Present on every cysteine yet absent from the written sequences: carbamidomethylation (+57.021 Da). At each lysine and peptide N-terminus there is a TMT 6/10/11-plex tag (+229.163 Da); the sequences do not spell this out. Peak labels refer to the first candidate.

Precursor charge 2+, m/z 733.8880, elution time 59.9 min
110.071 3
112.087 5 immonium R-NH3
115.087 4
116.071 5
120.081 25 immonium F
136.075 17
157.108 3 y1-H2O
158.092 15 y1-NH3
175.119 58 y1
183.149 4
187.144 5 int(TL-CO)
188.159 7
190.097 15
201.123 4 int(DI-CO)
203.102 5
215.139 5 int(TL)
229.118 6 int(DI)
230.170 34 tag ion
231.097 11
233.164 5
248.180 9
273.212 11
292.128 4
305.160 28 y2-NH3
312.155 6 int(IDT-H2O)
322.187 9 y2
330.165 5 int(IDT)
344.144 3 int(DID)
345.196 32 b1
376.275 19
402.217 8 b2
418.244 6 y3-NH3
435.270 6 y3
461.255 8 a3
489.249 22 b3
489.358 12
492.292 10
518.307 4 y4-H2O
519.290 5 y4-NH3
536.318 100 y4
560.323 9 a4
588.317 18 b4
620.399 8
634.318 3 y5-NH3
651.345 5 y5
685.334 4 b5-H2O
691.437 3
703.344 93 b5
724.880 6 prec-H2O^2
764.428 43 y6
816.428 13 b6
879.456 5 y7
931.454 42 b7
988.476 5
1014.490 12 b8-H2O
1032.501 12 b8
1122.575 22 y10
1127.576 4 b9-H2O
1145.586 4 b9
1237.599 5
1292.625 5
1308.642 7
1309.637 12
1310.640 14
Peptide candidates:
* DGSVDIDTLFR (0.99)
Modifications: only the fixed ones | Intensity explained: 78% | Neutral mass: 1465.761 Da

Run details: The peptides result from digestion with trypsin.